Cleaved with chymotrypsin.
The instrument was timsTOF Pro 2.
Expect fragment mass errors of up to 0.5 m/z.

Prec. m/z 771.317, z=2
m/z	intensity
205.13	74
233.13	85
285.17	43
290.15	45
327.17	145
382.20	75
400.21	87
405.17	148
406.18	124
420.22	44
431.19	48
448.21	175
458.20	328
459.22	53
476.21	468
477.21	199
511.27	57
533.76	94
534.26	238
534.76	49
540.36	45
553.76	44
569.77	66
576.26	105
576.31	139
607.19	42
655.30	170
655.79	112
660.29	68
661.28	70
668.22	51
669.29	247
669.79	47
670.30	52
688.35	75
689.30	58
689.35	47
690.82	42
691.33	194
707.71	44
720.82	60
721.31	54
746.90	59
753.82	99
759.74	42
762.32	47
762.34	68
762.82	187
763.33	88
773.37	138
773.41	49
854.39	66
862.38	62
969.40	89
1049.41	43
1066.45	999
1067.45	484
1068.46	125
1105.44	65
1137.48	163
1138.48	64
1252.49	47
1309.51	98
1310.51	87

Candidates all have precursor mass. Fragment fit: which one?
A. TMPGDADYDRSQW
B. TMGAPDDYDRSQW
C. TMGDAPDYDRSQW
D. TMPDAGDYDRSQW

Candidate C.

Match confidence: 0.99
Assignments:
m/z 233.13: b2
m/z 290.15: b3
m/z 405.17: b4
m/z 420.22: y3
m/z 448.21: a5
m/z 458.20: b5-H2O
m/z 459.22: b5-H2O iso1
m/z 476.21: b5
m/z 477.21: b5 iso1
m/z 533.76: y8++
m/z 576.31: y4
m/z 655.30: y11++
m/z 669.29: b12++
m/z 688.35: b7
m/z 691.33: y5
m/z 720.82: y12++
m/z 762.34: precursor-H2O++
m/z 854.39: y6
m/z 969.40: y7
m/z 1049.41: y8-NH3
m/z 1066.45: y8
m/z 1067.45: y8 iso1
m/z 1105.44: b10-NH3
m/z 1137.48: y9
m/z 1138.48: y9 iso1
m/z 1252.49: y10
m/z 1309.51: y11
m/z 1310.51: y11 iso1